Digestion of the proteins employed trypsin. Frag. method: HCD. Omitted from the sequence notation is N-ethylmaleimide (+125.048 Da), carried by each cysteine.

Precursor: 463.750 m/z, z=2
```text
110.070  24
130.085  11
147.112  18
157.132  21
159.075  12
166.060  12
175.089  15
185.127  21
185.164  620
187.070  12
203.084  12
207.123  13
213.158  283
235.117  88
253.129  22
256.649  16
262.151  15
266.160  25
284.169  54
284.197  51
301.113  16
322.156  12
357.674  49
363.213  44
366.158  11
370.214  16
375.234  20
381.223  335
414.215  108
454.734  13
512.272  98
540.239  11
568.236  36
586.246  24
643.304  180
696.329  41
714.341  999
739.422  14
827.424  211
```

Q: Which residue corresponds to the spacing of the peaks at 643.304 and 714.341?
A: Taking the difference yields 71.037, in agreement with alanine (A), residue mass 71.037.

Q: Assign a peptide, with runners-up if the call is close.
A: VLAMMPHK
Conf.: firm
Alternative assignments: none in contention

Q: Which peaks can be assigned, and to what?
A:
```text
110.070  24 imm(H)
130.085  11 y1-NH3
147.112  18 y1
157.132  21 internal LA-CO
159.075  12 ?
166.060  12 ?
175.089  15 internal AM-CO
185.127  21 internal LA
185.164  620 a2
187.070  12 ?
203.084  12 internal AM
207.123  13 internal PH-CO
213.158  283 b2
235.117  88 internal PH
253.129  22 ?
256.649  16 ?
262.151  15 ?
266.160  25 y2-H2O
284.169  54 y2
284.197  51 b3
301.113  16 ?
322.156  12 y5++
357.674  49 y6++
363.213  44 y3-H2O
366.158  11 internal MPH
370.214  16 ?
375.234  20 ?
381.223  335 y3
414.215  108 y7++
454.734  13 ?
512.272  98 ?
540.239  11 ?
568.236  36 ?
586.246  24 ?
643.304  180 y5
696.329  41 ?
714.341  999 y6
739.422  14 ?
827.424  211 y7
```

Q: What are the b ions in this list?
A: b2 and b3.